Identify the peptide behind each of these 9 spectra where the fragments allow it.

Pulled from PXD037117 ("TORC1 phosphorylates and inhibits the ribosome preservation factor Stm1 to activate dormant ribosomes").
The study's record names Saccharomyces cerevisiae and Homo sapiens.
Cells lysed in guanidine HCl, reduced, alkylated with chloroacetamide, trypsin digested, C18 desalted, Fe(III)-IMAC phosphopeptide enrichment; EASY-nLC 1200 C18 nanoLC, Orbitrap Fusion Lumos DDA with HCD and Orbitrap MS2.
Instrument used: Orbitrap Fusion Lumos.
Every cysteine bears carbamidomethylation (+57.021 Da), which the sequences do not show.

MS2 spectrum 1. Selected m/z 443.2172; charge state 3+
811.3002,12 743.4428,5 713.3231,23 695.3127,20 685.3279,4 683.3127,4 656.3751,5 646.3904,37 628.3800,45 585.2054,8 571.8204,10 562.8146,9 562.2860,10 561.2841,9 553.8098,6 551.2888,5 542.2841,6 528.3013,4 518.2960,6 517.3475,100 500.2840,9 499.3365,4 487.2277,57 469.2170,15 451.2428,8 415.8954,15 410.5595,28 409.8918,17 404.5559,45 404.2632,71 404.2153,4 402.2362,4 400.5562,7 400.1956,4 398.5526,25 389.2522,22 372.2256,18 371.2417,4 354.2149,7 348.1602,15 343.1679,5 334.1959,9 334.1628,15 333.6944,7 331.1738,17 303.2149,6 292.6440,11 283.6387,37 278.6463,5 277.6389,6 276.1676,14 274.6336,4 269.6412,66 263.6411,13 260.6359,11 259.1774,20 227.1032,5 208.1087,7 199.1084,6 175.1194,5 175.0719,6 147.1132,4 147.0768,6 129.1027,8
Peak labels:
mz,ion
147.1132,y1
303.2149,y2
404.2632,y3
517.3475,y4
259.1774,y4^2+
646.3904,y5
743.4428,y6
372.2256,y6^2+
175.0719,b2
331.1738,b3
585.2054,b5
811.3002,b7
129.1027,y1-H2O
499.3365,y4-H2O
628.3800,y5-H2O
528.3013,y9-H3PO4^2+
571.8204,y10-H3PO4^2+
400.1956,b4-H2O
487.2277,b5-H3PO4
292.6440,b6-H3PO4^2+
713.3231,b7-H3PO4
542.2841,b10-H3PO4^2+
147.0768,a2
410.5595,precursor-H3PO4^3+
199.1084,int. PE-CO
227.1032,int. PE
371.2417,int. LTR
500.2840,int. ELTR
Putative peptide: SSRSS[+79.9663]PELTRK (toss-up); SSRS[+79.9663]SPELTRK (toss-up)

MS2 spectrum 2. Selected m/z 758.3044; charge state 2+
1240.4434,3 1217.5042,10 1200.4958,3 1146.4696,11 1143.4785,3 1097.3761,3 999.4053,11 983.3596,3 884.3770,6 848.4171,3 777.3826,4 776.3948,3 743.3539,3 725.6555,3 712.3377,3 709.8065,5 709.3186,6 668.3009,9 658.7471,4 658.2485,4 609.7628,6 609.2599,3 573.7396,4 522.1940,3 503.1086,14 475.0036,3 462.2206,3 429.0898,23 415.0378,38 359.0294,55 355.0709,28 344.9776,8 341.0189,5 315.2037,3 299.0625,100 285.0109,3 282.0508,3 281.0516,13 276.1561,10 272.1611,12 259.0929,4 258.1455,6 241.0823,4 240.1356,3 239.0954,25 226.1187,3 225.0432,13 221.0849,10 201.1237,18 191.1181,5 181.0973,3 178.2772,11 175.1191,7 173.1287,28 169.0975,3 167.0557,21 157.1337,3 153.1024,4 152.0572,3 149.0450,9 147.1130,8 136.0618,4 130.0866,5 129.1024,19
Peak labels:
mz,ion
147.1130,y1
276.1561,y2
462.2206,y4
1097.3761,y9
658.2485,y11^2+
201.1237,b2
272.1611,b3
1240.4434,b11
129.1024,y1-H2O
130.0866,y1-NH3
258.1455,y2-H2O
668.3009,y6-H3PO4
884.3770,y8-H3PO4
999.4053,y9-H3PO4
1146.4696,y10-H3PO4
573.7396,y10-H3PO4^2+
1217.5042,y11-H3PO4
609.2599,y11-H3PO4^2+
173.1287,a2
709.3186,precursor-H3PO4^2+
658.7471,y11^2+ 13C
Putative peptide: SLAFDSEHS[+79.9663]ADEK (likely); SLAFDS[+79.9663]EHSADEK (long shot)

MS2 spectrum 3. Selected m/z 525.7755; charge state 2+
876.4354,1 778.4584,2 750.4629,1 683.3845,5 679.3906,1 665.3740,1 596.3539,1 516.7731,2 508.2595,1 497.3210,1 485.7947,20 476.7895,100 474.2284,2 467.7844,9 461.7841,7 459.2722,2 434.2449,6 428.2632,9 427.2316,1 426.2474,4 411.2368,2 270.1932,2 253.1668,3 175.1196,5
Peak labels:
mz,ion
175.1196,y1
428.2632,y4
270.1932,b2
876.4354,b8
411.2368,y4-NH3
596.3539,y6-H3PO4
683.3845,y7-H3PO4
253.1668,b2-NH3
426.2474,b4-H3PO4
679.3906,b7-H3PO4
778.4584,b8-H3PO4
476.7895,precursor-H3PO4^2+
516.7731,precursor-H2O^2+
Putative peptide: LRSS[+79.9663]VPGVR (likely); LRS[+79.9663]SVPGVR (long shot)

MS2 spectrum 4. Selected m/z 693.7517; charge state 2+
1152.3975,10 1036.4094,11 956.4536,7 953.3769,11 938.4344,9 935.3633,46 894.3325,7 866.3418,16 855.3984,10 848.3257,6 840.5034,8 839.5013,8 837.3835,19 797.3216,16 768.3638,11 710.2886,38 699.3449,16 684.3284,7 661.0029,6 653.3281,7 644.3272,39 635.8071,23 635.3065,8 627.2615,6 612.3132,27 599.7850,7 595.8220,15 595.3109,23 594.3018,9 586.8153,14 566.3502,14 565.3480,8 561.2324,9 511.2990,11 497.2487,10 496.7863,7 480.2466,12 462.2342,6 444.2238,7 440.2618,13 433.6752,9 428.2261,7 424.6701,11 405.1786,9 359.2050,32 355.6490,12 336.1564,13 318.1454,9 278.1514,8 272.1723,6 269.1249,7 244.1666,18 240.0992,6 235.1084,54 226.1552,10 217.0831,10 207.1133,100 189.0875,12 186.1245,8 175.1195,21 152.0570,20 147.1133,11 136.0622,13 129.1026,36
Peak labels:
mz,ion
175.1195,y1
359.2050,y3
710.2886,y6
355.6490,y6^2+
797.3216,y7
1152.3975,y10
235.1084,b2
336.1564,b3
428.2261,y4-H3PO4
612.3132,y6-H3PO4
699.3449,y7-H3PO4
866.3418,y8-H3PO4
433.6752,y8-H3PO4^2+
953.3769,y9-H3PO4
318.1454,b3-H2O
405.1786,b4-H2O
207.1133,a2
189.0875,int. TS
Putative peptide: SFTSS[+79.9663]SPSS[+79.9663]PSR (very likely)

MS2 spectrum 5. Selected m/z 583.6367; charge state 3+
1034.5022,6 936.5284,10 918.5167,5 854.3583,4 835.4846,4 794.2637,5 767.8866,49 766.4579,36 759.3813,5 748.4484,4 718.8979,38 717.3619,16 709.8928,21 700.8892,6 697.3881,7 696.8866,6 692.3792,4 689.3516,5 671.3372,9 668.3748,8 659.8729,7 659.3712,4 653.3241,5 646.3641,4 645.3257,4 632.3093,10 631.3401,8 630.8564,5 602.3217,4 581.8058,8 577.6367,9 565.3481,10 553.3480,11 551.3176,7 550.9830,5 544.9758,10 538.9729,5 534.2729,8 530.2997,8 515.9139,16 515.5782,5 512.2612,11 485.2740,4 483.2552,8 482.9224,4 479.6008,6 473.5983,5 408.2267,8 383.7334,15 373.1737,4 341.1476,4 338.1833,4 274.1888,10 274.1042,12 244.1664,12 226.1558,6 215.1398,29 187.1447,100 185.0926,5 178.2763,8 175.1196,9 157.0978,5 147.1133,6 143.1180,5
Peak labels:
mz,ion
147.1133,y1
244.1664,y2
766.4579,y7
383.7334,y7^2+
1034.5022,y9
581.8058,y10^2+
631.3401,y11^2+
717.3619,y13^2+
767.8866,y14^2+
512.2612,y14^3+
215.1398,b2
226.1558,y2-H2O
748.4484,y7-H2O
835.4846,y8-H3PO4
936.5284,y9-H3PO4
668.3748,y13-H3PO4^2+
718.8979,y14-H3PO4^2+
759.3813,y14-NH3^2+
697.3881,b7-H2O
187.1447,a2
550.9830,precursor-H3PO4^3+
577.6367,precursor-H2O^3+
274.1042,int. TGD
373.1737,int. TGDV
551.3176,precursor-H3PO4^3+ 13C
Putative peptide: TLTGDVKTS[+79.9663]PPRTAPK (very likely)

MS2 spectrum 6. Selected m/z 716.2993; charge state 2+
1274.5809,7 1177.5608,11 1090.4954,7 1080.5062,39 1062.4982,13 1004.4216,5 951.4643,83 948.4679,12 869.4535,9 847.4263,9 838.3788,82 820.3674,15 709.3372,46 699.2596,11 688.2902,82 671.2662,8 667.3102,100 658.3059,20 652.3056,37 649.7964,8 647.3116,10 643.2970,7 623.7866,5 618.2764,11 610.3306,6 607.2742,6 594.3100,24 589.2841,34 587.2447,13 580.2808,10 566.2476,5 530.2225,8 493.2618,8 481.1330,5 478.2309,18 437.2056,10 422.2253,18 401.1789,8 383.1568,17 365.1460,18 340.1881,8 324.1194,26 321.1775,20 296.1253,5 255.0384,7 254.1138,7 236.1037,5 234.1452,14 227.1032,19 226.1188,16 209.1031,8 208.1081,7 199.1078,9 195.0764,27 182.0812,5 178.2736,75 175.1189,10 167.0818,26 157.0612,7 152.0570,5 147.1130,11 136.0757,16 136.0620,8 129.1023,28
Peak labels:
mz,ion
147.1130,y1
234.1452,y2
321.1775,y3
422.2253,y4
493.2618,y5
594.3100,y6
709.3372,y7
838.3788,y8
951.4643,y9
1080.5062,y10
1177.5608,y11
589.2841,y11^2+
255.0384,b2
481.1330,b4
129.1023,y1-H2O
820.3674,y8-H2O
1062.4982,y10-H2O
580.2808,y11-H2O^2+
157.0612,b2-H3PO4
254.1138,b3-H3PO4
383.1568,b4-H3PO4
667.3102,precursor-H3PO4^2+
199.1078,int. PE-CO
227.1032,int. PE
340.1881,int. PEL
Putative peptide: SS[+79.9663]PELEDTATSSK (very likely); S[+79.9663]SPELEDTATSSK (long shot)

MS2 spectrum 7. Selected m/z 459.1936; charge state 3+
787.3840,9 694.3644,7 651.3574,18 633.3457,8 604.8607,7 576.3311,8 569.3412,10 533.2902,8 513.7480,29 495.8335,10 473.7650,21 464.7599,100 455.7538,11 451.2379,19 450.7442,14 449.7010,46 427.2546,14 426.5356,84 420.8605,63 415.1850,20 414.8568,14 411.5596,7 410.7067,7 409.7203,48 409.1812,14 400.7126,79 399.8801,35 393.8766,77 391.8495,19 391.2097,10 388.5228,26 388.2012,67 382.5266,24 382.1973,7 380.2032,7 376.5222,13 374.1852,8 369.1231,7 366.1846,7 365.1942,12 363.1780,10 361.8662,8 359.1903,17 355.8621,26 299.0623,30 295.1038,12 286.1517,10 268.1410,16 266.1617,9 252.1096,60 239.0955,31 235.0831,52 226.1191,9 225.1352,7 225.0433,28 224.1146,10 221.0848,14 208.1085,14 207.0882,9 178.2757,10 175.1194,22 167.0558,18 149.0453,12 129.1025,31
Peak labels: -
Putative peptide: unidentified

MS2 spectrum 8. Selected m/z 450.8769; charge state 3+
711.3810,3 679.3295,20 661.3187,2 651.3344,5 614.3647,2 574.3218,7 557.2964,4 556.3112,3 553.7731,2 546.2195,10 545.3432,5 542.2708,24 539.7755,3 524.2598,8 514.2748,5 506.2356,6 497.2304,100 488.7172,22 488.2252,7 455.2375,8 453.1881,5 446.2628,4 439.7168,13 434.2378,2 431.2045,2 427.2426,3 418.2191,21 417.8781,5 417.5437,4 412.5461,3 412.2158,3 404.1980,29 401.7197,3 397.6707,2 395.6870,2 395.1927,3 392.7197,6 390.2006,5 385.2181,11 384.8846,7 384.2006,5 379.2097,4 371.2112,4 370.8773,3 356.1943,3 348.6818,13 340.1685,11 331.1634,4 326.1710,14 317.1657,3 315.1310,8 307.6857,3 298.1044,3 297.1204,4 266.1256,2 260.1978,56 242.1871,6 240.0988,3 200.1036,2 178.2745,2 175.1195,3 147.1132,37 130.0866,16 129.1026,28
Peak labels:
mz,ion
147.1132,y1
260.1978,y2
446.2628,y4
574.3218,y5
711.3810,y6
356.1943,y6^2+
453.1881,b8^2+
546.2195,b10^2+
129.1026,y1-H2O
130.0866,y1-NH3
242.1871,y2-H2O
556.3112,y5-H2O
557.2964,y5-NH3
384.2006,b4-H3PO4
455.2375,b5-H3PO4
542.2708,b6-H3PO4
679.3295,b7-H3PO4
340.1685,b7-H3PO4^2+
404.1980,b8-H3PO4^2+
439.7168,b9-H3PO4^2+
497.2304,b10-H3PO4^2+
553.7731,b11-H3PO4^2+
418.2191,precursor-H3PO4^3+
200.1036,int. QA
266.1256,int. HQ
315.1310,int. QAD
Putative peptide: RSAS[+79.9663]ASHQADIK (toss-up); RS[+79.9663]ASASHQADIK (long shot); RSASAS[+79.9663]HQADIK (long shot)

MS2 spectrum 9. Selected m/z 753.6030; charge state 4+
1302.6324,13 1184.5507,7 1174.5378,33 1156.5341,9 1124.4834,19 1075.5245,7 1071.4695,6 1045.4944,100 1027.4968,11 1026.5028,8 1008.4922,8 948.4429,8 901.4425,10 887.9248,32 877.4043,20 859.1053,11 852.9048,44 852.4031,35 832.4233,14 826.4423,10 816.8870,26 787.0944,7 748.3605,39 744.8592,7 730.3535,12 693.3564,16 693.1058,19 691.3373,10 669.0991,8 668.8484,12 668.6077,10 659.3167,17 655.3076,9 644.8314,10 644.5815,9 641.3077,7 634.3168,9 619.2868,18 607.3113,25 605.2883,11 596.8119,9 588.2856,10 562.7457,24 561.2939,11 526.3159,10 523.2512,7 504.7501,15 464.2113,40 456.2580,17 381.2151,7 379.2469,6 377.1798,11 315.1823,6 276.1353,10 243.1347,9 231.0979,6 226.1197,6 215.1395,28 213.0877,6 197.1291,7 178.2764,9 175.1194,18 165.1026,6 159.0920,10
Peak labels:
mz,ion
175.1194,y1
377.1798,y3
464.2113,y4
634.3168,y6
691.3373,y7
748.3605,y8
877.4043,y9
948.4429,y10
1045.4944,y11
523.2512,y11^2+
1174.5378,y12
1302.6324,y13
744.8592,y14^2+
816.8870,y16^2+
852.4031,y17^2+
887.9248,y18^2+
379.2469,b3
526.3159,b4
1124.4834,b9
562.7457,b9^2+
619.2868,b10^2+
730.3535,y8-H2O
1156.5341,y12-H2O
1026.5028,b9-H3PO4
213.0877,int. TE-H2O
231.0979,int. TE
315.1823,int. WK
159.0920,imm W
852.9048,y17^2+ 13C
Putative peptide: KHLFS[+79.9663]STENLAAGSWKEPAEGGGLSSDR (toss-up); KHLFSS[+79.9663]TENLAAGSWKEPAEGGGLSSDR (toss-up); KHLFSST[+79.9663]ENLAAGSWKEPAEGGGLSSDR (long shot)